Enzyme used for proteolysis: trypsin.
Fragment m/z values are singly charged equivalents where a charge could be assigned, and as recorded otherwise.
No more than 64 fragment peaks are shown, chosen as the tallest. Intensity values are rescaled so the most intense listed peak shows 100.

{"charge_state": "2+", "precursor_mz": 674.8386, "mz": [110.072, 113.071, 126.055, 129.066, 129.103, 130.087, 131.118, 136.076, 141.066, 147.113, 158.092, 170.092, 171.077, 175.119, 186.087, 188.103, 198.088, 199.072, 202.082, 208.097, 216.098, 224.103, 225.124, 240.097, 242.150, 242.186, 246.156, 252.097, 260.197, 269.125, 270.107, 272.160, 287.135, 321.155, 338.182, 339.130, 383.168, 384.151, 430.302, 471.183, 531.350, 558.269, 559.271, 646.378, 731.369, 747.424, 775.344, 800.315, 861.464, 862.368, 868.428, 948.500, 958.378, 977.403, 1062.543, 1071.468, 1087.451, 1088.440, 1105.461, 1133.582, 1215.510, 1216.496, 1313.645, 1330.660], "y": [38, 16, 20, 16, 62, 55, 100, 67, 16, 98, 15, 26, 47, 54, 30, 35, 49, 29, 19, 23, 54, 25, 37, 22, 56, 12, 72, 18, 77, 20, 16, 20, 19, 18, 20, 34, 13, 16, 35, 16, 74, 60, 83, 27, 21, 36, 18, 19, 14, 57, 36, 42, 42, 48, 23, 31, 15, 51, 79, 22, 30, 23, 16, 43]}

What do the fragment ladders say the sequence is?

The precursor at m/z 674.8386, charge 2+, has a neutral mass of 1347.663 Da.

Start at 19.018 (water plus a proton) and follow the y series from the C-terminus:
y1 147.113: +128.095 = K
y2 260.197: +113.084 = L/I
y4 430.302: +170.105 = a gap that fits A + V, or G + L/I (order open)
y5 531.350: +101.048 = T
y6 646.378: +115.028 = D
y7 747.424: +101.046 = T
y8 861.464: +114.040 = N
y9 948.500: +87.036 = S
y10 1062.543: +114.043 = N
y11 1133.582: +71.039 = A
Gap from the last y ion to MH+: 215.09 = a gap that fits N + T, or Q + S (order open)

b-ion ladder, read starting at the N-terminus, from a single proton (1.007):
b2 216.098: +215.091 = a gap that fits N + T, or Q + S (order open)
b3 287.135: +71.037 = A

That gives [215.091 Da]ANSNTDT[170.105 Da]LK; these steps do not settle the rest. Mass does not tell L from I, so L stands for either.

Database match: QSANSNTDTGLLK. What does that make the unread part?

215.091 = QS (calculated 215.091)
170.105 = GL (calculated 170.106)
Total: 1347.663 Da calculated, 1347.663 Da from the precursor.

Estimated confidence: 0.99
Identified fragments: 147.113 is y1; 260.197 is y2; 430.302 is y4; 531.350 is y5; 646.378 is y6; 747.424 is y7; 861.464 is y8; 948.500 is y9; 1062.543 is y10; 1133.582 is y11; 216.098 is b2; 287.135 is b3; 129.103 is y1-H2O; 130.087 is y1-NH3; 242.186 is y2-H2O; 198.088 is b2-H2O; 199.072 is b2-NH3; 269.125 is b3-H2O; 270.107 is b3-NH3; 383.168 is b4-H2O; 384.151 is b4-NH3; 471.183 is b5-NH3; 800.315 is b8-H2O; 958.378 is b10-H2O; 1071.468 is b11-H2O; 188.103 is a2; 272.160 is TGL internal